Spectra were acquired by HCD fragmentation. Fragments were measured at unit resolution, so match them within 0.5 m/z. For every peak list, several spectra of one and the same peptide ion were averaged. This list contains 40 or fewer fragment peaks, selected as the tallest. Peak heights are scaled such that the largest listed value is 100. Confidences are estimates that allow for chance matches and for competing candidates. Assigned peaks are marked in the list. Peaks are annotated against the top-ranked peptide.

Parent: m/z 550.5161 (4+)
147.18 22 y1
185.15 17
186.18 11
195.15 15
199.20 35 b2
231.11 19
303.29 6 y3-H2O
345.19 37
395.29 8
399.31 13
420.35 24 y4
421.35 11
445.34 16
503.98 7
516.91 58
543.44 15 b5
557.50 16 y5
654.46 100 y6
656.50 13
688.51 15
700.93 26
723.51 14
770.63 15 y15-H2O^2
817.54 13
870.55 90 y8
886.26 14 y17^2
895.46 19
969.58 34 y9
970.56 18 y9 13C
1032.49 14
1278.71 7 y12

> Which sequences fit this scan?
1. VVDDNVAHADGHVSEPHVSSK [99%]

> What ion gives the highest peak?
m/z 654.46 corresponds to y6, i.e. the last 6 residues (PHVSSK), charge 1+.

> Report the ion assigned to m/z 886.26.
m/z 886.26 corresponds to y17^2, i.e. the last 17 residues (NVAHADGHVSEPHVSSK), charge 2+.

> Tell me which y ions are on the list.
y1, y4, y5, y6, y8, y9, y12 and y17.

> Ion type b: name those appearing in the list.
b2 and b5.